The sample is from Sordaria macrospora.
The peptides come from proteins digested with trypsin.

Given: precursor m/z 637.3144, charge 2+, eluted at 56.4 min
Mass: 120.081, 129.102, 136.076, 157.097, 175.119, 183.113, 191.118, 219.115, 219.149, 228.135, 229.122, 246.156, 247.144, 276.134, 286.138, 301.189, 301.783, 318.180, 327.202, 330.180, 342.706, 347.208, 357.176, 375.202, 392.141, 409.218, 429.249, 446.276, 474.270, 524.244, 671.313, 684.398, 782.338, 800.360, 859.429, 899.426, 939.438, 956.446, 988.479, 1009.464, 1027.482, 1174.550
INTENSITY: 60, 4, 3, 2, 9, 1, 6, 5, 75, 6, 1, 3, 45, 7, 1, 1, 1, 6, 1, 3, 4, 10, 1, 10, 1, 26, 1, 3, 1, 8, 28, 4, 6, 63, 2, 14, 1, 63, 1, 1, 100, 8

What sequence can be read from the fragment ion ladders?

The neutral mass is 1272.614 Da for the 2+ precursor at m/z 637.3144.

y ions, from the C-terminus, starting at water plus a proton (19.018):
y1 175.119: +156.101 = R
y2 246.156: +71.037 = A
y3 409.218: +163.062 = Y
y4 524.244: +115.026 = D
y5 671.313: +147.069 = F
y6 800.360: +129.047 = E
y7 899.426: +99.066 = V
y8 956.446: +57.020 = G
y9 1027.482: +71.036 = A
y10 1174.550: +147.068 = F
MH+ minus the last y ion: 99.07 = V

b series, reading in from the N-terminus, initial value a proton (1.007):
b2 247.144: +246.137 = a gap consistent with F + V
b3 318.180: +71.036 = A
b4 375.202: +57.022 = G
b5 474.270: +99.068 = V

The peptide in the match is VFAGVEFDYAR, at 1272.614 Da by calculation.

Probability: 0.99
Annotation:
120.08,imm F
129.10,int(GV-28)
136.08,imm Y
157.10,int(GV)
175.12,y1
219.15,a2
228.14,int(AGV)
246.16,y2
247.14,b2
276.13,int(FAG)
286.14,int(GVE)
318.18,b3
347.21,a4
357.18,int(AGVE)
375.20,b4
392.14,int(EFD)
409.22,y3
446.28,a5
474.27,b5
524.24,y4
671.31,y5
782.34,y6-18
800.36,y6
899.43,y7
956.45,y8
1009.46,y9-18
1027.48,y9
1174.55,y10